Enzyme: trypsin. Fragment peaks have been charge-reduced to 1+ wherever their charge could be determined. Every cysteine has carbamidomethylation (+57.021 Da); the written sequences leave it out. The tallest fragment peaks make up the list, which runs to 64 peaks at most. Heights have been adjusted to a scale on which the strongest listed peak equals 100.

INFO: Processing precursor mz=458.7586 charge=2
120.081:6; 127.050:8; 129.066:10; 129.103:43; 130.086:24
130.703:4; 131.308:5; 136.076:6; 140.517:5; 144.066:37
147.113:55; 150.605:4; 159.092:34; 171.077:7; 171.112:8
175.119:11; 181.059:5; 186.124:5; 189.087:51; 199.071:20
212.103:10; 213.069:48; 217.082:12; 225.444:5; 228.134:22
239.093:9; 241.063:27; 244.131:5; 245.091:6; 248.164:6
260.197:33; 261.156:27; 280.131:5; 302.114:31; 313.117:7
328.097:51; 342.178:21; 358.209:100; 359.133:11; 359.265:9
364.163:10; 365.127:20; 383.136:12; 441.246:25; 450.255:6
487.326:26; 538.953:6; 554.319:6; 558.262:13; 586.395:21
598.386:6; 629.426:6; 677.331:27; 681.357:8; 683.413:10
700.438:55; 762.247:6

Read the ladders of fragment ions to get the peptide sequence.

Precursor m/z = 458.7586, charge = 2+, neutral mass = 915.503 Da.

The y series is read from the C-terminus and starts from water plus a proton (19.018):
y1 147.113: +128.095 = K
y2 260.197: +113.084 = L/I
y3 359.265: +99.068 = V
y4 487.326: +128.061 = Q
y5 586.395: +99.069 = V
y6 700.438: +114.043 = N
From the last y ion to the intact peptide (MH+): 216.07 = a gap consistent with D + T, or E + S

From these steps alone: [216.07]NVQVLK. L is written for L/I.

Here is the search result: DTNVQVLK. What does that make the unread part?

216.07 Da is DT, whose residues add up to 216.075.
Total: 915.503 Da calculated, 915.503 Da from the precursor.

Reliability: almost certain, 99%
Fragment assignments: y6 (700.438), y1 (147.113), a2 (189.087), y1-H2O (129.103), y2 (260.197), y4 (487.326), internal NVQV (441.246), y1-NH3 (130.086), y5 (586.395), internal NVQ (342.178), b2-H2O (199.071), b2 (217.082), y6-NH3 (683.413), y3 (359.265), b3-H2O (313.117)